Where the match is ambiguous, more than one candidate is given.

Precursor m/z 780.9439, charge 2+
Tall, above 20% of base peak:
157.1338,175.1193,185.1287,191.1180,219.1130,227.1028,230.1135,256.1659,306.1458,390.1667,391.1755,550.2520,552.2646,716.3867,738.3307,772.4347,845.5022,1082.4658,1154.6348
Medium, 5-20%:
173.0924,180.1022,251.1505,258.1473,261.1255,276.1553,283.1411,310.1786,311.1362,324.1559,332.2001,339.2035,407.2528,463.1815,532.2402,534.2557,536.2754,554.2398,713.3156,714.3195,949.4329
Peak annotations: 175.1193: y1 +R; 716.3867: y5; 1154.6348: y9; 251.1505: b2 +HL; 407.2528: b3 +R; 845.5022: b7; 772.4347: precursor-NH3++
Suggested sequence: HLRPLLDHYLQR
Confidence in the match: 90%
Other contenders: n/a
Explained intensity: 18%
Bond coverage: 4 of 11
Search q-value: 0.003
Measured neutral mass: 1559.873 Da

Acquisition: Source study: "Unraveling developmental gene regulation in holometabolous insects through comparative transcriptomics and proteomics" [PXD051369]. The biological material was derived from Bombyx mori. Conditions of this sample: material: whole animal; time: egg, freshly laid (white); stage: egg. Enzyme used for proteolysis: trypsin. The instrument was Orbitrap Exploris 480, and the fragmentation method was HCD.